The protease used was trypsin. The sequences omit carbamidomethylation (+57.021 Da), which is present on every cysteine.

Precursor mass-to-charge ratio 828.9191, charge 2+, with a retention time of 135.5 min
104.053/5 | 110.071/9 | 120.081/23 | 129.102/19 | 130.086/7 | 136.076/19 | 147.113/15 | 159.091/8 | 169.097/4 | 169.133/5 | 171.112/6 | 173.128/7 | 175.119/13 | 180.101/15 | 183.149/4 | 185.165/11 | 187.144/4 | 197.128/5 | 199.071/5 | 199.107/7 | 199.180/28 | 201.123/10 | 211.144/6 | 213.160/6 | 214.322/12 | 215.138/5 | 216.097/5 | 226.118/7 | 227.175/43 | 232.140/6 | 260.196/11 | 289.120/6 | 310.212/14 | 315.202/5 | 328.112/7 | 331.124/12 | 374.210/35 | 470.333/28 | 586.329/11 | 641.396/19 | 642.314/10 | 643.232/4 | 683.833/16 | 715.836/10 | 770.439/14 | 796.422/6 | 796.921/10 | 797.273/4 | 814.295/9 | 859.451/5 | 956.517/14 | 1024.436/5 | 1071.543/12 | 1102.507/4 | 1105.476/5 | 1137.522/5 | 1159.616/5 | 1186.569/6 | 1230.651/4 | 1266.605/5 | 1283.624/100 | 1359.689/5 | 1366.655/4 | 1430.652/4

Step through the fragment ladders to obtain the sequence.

Precursor (2+) at m/z 828.9191: neutral mass 1655.824 Da.

y-ion series, C-terminus onward, starting at 19.018 (water plus a proton):
y1 147.113: +128.095 = K
y2 260.196: +113.083 = L/I
y4 470.333: +210.137 = a gap that may be L/I + P (this step gives no order)
y6 641.396: +171.063 = a gap that may be G + N (this step gives no order)
y7 770.439: +129.043 = E
y8 956.517: +186.078 = W
y9 1071.543: +115.026 = D
y10 1186.569: +115.026 = D
y11 1283.624: +97.055 = P
y12 1430.652: +147.028 = M(+15.99)
Difference between MH+ and the last y ion: 226.18 = possibly L/I + L/I

With a proton (1.007) as the starting point, the b ladder from the N-terminus reads:
b2 227.175: +226.168 = possibly L/I + L/I
b3 374.210: +147.035 = M(+15.99)

These singly charged ions give only part of the sequence: [226.168 Da]M(+15.99)PDDWE[171.063 Da][210.137 Da]LK. L = Leu or Ile.

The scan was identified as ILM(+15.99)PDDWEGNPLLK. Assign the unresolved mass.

226.168 Da is IL, whose residues add up to 226.168.
171.063 Da is GN, whose residues add up to 171.064.
210.137 Da is PL, whose residues add up to 210.137.
Peptide mass: 1655.823 Da (calculated).

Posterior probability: 99%
Annotation: M immonium 104.053 | y1-H2O+ 129.102 | y1-NH3+ 130.086 | y1+ 147.113 | W immonium 159.091 | internal PL-CO 183.149 | a2+ 199.180 | internal PL 211.144 | b2+ 227.175 | y2+ 260.196 | b3-CH4SO+ 310.212 | internal PDD 328.112 | b3+ 374.210 | y4+ 470.333 | y6+ 641.396 | y11++ 642.314 | internal PDDWE 643.232 | y12-CH4SO++ 683.833 | y12++ 715.836 | y7+ 770.439 | precursor-CH4SO++ 796.921 | y8+ 956.517 | y9+ 1071.543 | y10+ 1186.569 | y11-NH3+ 1266.605 | y11+ 1283.624 | y12-CH4SO+ 1366.655 | y12+ 1430.652